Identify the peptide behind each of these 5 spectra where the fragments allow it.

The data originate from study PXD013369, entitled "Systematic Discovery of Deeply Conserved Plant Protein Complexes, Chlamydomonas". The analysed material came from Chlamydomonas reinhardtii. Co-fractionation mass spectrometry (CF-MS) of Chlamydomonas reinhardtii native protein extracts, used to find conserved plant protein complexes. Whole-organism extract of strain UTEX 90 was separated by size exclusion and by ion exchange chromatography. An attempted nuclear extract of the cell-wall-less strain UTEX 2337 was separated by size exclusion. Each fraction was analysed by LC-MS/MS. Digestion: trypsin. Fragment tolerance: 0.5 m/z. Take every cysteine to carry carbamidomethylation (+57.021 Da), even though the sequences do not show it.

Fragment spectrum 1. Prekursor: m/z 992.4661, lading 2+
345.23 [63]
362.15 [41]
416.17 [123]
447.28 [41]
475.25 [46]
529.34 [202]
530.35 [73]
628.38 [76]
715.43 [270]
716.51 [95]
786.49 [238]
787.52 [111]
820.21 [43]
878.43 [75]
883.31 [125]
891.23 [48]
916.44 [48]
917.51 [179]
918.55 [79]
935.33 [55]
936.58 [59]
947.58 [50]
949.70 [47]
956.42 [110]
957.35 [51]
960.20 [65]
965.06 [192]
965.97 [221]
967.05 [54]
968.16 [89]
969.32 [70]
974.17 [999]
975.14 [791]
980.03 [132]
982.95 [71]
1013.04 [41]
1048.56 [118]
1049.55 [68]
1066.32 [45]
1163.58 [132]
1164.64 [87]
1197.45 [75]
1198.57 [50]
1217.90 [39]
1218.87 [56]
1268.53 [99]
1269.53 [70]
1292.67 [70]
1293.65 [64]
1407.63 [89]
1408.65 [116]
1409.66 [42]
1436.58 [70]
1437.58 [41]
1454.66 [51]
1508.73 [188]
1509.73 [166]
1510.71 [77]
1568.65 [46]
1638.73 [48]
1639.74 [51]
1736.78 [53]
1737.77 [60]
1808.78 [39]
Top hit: VM(+15.99)DITDEDMMASVIAGIR isolated at M+1 (very strong, 99%)
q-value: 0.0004
Protein's organism: Chlamydomonas reinhardtii
What each peak is:
345.23 [63] "y3"
362.15 [41] "b3"
416.17 [123] "y4"
447.28 [41] "a4"
475.25 [46] "b4"
529.34 [202] "y5"
530.35 [73] "y5 isotope"
628.38 [76] "y6"
715.43 [270] "y7"
716.51 [95] "y7 isotope"
786.49 [238] "y8"
787.52 [111] "y8 isotope"
820.21 [43] "b7"
878.43 [75] "n/a"
883.31 [125] "n/a"
891.23 [48] "n/a"
916.44 [48] "n/a"
917.51 [179] "y9"
918.55 [79] "y9 isotope"
935.33 [55] "b8"
936.58 [59] "n/a"
947.58 [50] "n/a"
949.70 [47] "n/a"
956.42 [110] "n/a"
957.35 [51] "n/a"
960.20 [65] "n/a"
965.06 [192] "n/a"
965.97 [221] "n/a"
967.05 [54] "n/a"
968.16 [89] "n/a"
969.32 [70] "n/a"
974.17 [999] "n/a"
975.14 [791] "n/a"
980.03 [132] "n/a"
982.95 [71] "parent-H2O^2+"
1013.04 [41] "n/a"
1048.56 [118] "y10"
1049.55 [68] "y10 isotope"
1066.32 [45] "b9"
1163.58 [132] "y11"
1164.64 [87] "y11 isotope"
1197.45 [75] "b10"
1198.57 [50] "b10 isotope"
1217.90 [39] "n/a"
1218.87 [56] "n/a"
1268.53 [99] "b11"
1269.53 [70] "b11 isotope"
1292.67 [70] "y12"
1293.65 [64] "y12 isotope"
1407.63 [89] "y13"
1408.65 [116] "n/a"
1409.66 [42] "n/a"
1436.58 [70] "b13-H2O"
1437.58 [41] "n/a"
1454.66 [51] "b13"
1508.73 [188] "y14"
1509.73 [166] "y14 isotope"
1510.71 [77] "n/a"
1568.65 [46] "n/a"
1638.73 [48] "b15"
1639.74 [51] "b15 isotope"
1736.78 [53] "y16"
1737.77 [60] "y16 isotope"
1808.78 [39] "b17"

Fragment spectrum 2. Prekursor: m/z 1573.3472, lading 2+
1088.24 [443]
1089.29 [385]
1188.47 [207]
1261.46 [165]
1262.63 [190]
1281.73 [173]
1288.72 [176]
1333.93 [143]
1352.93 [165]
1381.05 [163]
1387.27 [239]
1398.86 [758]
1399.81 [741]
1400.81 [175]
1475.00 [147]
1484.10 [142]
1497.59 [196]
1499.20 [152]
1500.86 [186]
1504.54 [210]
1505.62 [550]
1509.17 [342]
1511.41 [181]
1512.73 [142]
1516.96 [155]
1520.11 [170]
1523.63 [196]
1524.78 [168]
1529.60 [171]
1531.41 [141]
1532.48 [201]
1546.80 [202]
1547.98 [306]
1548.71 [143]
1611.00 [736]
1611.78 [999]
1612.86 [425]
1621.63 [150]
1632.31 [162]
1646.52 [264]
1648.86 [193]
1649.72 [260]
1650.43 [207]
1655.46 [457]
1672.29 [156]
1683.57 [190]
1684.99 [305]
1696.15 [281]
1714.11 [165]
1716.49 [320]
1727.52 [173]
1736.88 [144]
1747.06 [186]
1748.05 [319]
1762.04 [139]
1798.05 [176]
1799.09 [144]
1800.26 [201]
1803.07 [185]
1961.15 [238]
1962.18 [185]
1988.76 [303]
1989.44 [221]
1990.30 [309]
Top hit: HHASAAM(+15.99)AMAAPAIGAGLTPVGALRVPVPAPAR (very weak, 25%); VVSPDPIYLTVYSVNVPNLTLVDMPGLTK isolated at M+1 (very weak, 20%); VVSPDPIYLTVYSVN(+0.98)VPNLTLVDMPGLTK (very weak, 10%); other (weak, 45%)
What each peak is for the leading candidate:
1088.24 [443] "n/a"
1089.29 [385] "n/a"
1188.47 [207] "n/a"
1261.46 [165] "n/a"
1262.63 [190] "n/a"
1281.73 [173] "n/a"
1288.72 [176] "n/a"
1333.93 [143] "n/a"
1352.93 [165] "n/a"
1381.05 [163] "n/a"
1387.27 [239] "n/a"
1398.86 [758] "n/a"
1399.81 [741] "n/a"
1400.81 [175] "n/a"
1475.00 [147] "n/a"
1484.10 [142] "n/a"
1497.59 [196] "n/a"
1499.20 [152] "n/a"
1500.86 [186] "y15"
1504.54 [210] "n/a"
1505.62 [550] "n/a"
1509.17 [342] "n/a"
1511.41 [181] "n/a"
1512.73 [142] "n/a"
1516.96 [155] "n/a"
1520.11 [170] "n/a"
1523.63 [196] "n/a"
1524.78 [168] "n/a"
1529.60 [171] "n/a"
1531.41 [141] "n/a"
1532.48 [201] "n/a"
1546.80 [202] "n/a"
1547.98 [306] "n/a"
1548.71 [143] "n/a"
1611.00 [736] "n/a"
1611.78 [999] "n/a"
1612.86 [425] "n/a"
1621.63 [150] "n/a"
1632.31 [162] "n/a"
1646.52 [264] "n/a"
1648.86 [193] "n/a"
1649.72 [260] "n/a"
1650.43 [207] "n/a"
1655.46 [457] "n/a"
1672.29 [156] "n/a"
1683.57 [190] "n/a"
1684.99 [305] "n/a"
1696.15 [281] "n/a"
1714.11 [165] "n/a"
1716.49 [320] "n/a"
1727.52 [173] "n/a"
1736.88 [144] "n/a"
1747.06 [186] "n/a"
1748.05 [319] "n/a"
1762.04 [139] "n/a"
1798.05 [176] "n/a"
1799.09 [144] "n/a"
1800.26 [201] "n/a"
1803.07 [185] "n/a"
1961.15 [238] "n/a"
1962.18 [185] "n/a"
1988.76 [303] "n/a"
1989.44 [221] "n/a"
1990.30 [309] "n/a"

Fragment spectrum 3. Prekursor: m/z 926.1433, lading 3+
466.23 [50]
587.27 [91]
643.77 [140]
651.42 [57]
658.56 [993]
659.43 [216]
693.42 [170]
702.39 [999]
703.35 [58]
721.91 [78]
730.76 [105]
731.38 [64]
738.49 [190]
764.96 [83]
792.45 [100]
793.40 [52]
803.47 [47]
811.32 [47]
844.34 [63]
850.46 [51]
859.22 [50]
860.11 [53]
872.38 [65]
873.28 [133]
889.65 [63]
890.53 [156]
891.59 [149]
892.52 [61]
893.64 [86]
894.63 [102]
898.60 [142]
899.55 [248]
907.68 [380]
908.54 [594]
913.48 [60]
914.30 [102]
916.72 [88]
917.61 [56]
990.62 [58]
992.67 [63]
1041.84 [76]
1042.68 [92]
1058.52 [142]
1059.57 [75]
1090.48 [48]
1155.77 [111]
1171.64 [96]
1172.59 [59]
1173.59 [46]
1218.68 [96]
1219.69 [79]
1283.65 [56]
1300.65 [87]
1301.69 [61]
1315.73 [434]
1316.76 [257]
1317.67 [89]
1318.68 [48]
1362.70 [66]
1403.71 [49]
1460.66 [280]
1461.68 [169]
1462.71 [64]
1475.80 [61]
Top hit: KETCEPVTIIECPPMVVVGAVGYVK isolated at M+1 (strong, 90%)
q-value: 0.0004
What each peak is:
466.23 [50] "y4"
587.27 [91] "n/a"
643.77 [140] "n/a"
651.42 [57] "n/a"
658.56 [993] "y13^2+"
659.43 [216] "n/a"
693.42 [170] "y7"
702.39 [999] "n/a"
703.35 [58] "n/a"
721.91 [78] "b12-H2O^2+"
730.76 [105] "b12^2+"
731.38 [64] "n/a"
738.49 [190] "y14^2+"
764.96 [83] "n/a"
792.45 [100] "y8"
793.40 [52] "y8 isotope"
803.47 [47] "n/a"
811.32 [47] "n/a"
844.34 [63] "b7"
850.46 [51] "y16-H2O^2+"
859.22 [50] "n/a"
860.11 [53] "n/a"
872.38 [65] "n/a"
873.28 [133] "n/a"
889.65 [63] "n/a"
890.53 [156] "n/a"
891.59 [149] "n/a"
892.52 [61] "n/a"
893.64 [86] "b15^2+"
894.63 [102] "n/a"
898.60 [142] "n/a"
899.55 [248] "n/a"
907.68 [380] "n/a"
908.54 [594] "n/a"
913.48 [60] "n/a"
914.30 [102] "n/a"
916.72 [88] "n/a"
917.61 [56] "n/a"
990.62 [58] "y10"
992.67 [63] "b17^2+"
1041.84 [76] "n/a"
1042.68 [92] "n/a"
1058.52 [142] "b9"
1059.57 [75] "b9 isotope"
1090.48 [48] "n/a"
1155.77 [111] "b21^2+"
1171.64 [96] "b10"
1172.59 [59] "b10 isotope"
1173.59 [46] "n/a"
1218.68 [96] "y12"
1219.69 [79] "y12 isotope"
1283.65 [56] "b11-NH3"
1300.65 [87] "b11"
1301.69 [61] "b11 isotope"
1315.73 [434] "y13"
1316.76 [257] "y13 isotope"
1317.67 [89] "n/a"
1318.68 [48] "n/a"
1362.70 [66] "n/a"
1403.71 [49] "n/a"
1460.66 [280] "b12"
1461.68 [169] "b12 isotope"
1462.71 [64] "n/a"
1475.80 [61] "y14"

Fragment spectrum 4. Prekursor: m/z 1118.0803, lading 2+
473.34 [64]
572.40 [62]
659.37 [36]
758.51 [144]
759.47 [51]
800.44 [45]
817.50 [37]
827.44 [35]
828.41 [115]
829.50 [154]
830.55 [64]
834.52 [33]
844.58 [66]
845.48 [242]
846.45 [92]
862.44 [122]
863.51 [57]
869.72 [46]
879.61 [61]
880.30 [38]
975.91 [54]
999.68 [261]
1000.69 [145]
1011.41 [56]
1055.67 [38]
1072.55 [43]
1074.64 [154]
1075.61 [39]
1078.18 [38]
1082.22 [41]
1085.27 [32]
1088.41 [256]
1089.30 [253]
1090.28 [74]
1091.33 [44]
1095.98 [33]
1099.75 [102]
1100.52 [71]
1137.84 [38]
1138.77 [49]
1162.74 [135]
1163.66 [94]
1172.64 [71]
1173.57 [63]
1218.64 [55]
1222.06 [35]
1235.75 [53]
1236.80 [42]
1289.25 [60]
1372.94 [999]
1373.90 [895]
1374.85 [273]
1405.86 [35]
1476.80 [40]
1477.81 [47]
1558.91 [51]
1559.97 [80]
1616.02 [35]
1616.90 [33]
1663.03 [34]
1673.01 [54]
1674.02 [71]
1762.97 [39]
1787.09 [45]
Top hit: VNAYNGGWPLYGLAWVAGAVR isolated at M+1 (very strong, 99%)
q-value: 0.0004
Protein's organism: Chlamydomonas reinhardtii
What each peak is:
473.34 [64] "y5"
572.40 [62] "y6"
659.37 [36] "b7-NH3"
758.51 [144] "y7"
759.47 [51] "y7 isotope"
800.44 [45] "n/a"
817.50 [37] "n/a"
827.44 [35] "n/a"
828.41 [115] "n/a"
829.50 [154] "y8"
830.55 [64] "y8 isotope"
834.52 [33] "a8"
844.58 [66] "b8-H2O"
845.48 [242] "b8-NH3"
846.45 [92] "b8-NH3 isotope"
862.44 [122] "b8"
863.51 [57] "b8 isotope"
869.72 [46] "n/a"
879.61 [61] "n/a"
880.30 [38] "n/a"
975.91 [54] "n/a"
999.68 [261] "y10"
1000.69 [145] "y10 isotope"
1011.41 [56] "n/a"
1055.67 [38] "b10-NH3"
1072.55 [43] "b10"
1074.64 [154] "n/a"
1075.61 [39] "n/a"
1078.18 [38] "n/a"
1082.22 [41] "n/a"
1085.27 [32] "n/a"
1088.41 [256] "n/a"
1089.30 [253] "n/a"
1090.28 [74] "n/a"
1091.33 [44] "n/a"
1095.98 [33] "n/a"
1099.75 [102] "n/a"
1100.52 [71] "n/a"
1137.84 [38] "n/a"
1138.77 [49] "n/a"
1162.74 [135] "y11"
1163.66 [94] "y11 isotope"
1172.64 [71] "n/a"
1173.57 [63] "n/a"
1218.64 [55] "b11-NH3"
1222.06 [35] "n/a"
1235.75 [53] "b11"
1236.80 [42] "b11 isotope"
1289.25 [60] "n/a"
1372.94 [999] "y13"
1373.90 [895] "y13 isotope"
1374.85 [273] "n/a"
1405.86 [35] "b13"
1476.80 [40] "b14"
1477.81 [47] "n/a"
1558.91 [51] "y14"
1559.97 [80] "n/a"
1616.02 [35] "y15"
1616.90 [33] "y15 isotope"
1663.03 [34] "n/a"
1673.01 [54] "y16"
1674.02 [71] "n/a"
1762.97 [39] "n/a"
1787.09 [45] "y17"

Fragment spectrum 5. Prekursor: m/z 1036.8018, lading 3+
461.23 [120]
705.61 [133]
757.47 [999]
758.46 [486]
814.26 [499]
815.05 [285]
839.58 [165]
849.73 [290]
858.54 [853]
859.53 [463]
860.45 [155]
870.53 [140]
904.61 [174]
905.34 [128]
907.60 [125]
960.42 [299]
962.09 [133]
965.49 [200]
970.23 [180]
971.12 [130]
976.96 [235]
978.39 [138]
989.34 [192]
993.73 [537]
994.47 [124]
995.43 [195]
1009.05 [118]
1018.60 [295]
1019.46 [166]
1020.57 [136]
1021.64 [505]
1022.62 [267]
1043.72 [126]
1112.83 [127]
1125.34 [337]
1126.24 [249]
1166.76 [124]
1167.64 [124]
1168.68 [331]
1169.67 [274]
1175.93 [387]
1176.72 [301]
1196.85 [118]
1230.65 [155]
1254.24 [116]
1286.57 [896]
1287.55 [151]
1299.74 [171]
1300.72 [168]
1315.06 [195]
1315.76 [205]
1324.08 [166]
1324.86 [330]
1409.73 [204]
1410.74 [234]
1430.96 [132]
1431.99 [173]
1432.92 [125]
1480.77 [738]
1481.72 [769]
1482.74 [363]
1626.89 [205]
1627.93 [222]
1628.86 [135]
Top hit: CTAGAPWYATSDGAAPVMMFYTPNGGWVK isolated at M+2 (moderate, 65%); CTAGAPWYATSDGAAPVMMFYTPN(+0.98)GGWVK isolated at M+1 (very weak, 20%)
Protein's organism: Chlamydomonas reinhardtii
What each peak is for the leading candidate:
461.23 [120] "b5"
705.61 [133] "b14^2+"
757.47 [999] "y7"
758.46 [486] "y7 isotope"
814.26 [499] "y14^2+"
815.05 [285] "n/a"
839.58 [165] "n/a"
849.73 [290] "y15^2+"
858.54 [853] "y8"
859.53 [463] "y8 isotope"
860.45 [155] "n/a"
870.53 [140] "n/a"
904.61 [174] "b18^2+ or y17-H2O^2+"
905.34 [128] "n/a"
907.60 [125] "b8"
960.42 [299] "b9-H2O"
962.09 [133] "n/a"
965.49 [200] "n/a"
970.23 [180] "b19^2+"
971.12 [130] "n/a"
976.96 [235] "n/a"
978.39 [138] "b9"
989.34 [192] "n/a"
993.73 [537] "n/a"
994.47 [124] "n/a"
995.43 [195] "n/a"
1009.05 [118] "n/a"
1018.60 [295] "n/a"
1019.46 [166] "n/a"
1020.57 [136] "n/a"
1021.64 [505] "y9"
1022.62 [267] "y9 isotope"
1043.72 [126] "b20^2+"
1112.83 [127] "n/a"
1125.34 [337] "b21^2+"
1126.24 [249] "n/a"
1166.76 [124] "b22-H2O^2+ or b11"
1167.64 [124] "n/a"
1168.68 [331] "y10"
1169.67 [274] "y10 isotope"
1175.93 [387] "b22^2+"
1176.72 [301] "n/a"
1196.85 [118] "n/a"
1230.65 [155] "n/a"
1254.24 [116] "n/a"
1286.57 [896] "n/a"
1287.55 [151] "n/a"
1299.74 [171] "y11"
1300.72 [168] "y11 isotope"
1315.06 [195] "n/a"
1315.76 [205] "n/a"
1324.08 [166] "y24^2+"
1324.86 [330] "n/a"
1409.73 [204] "b14"
1410.74 [234] "n/a"
1430.96 [132] "n/a"
1431.99 [173] "n/a"
1432.92 [125] "n/a"
1480.77 [738] "b28^2+ or b15"
1481.72 [769] "n/a"
1482.74 [363] "n/a"
1626.89 [205] "y14"
1627.93 [222] "y14 isotope"
1628.86 [135] "n/a"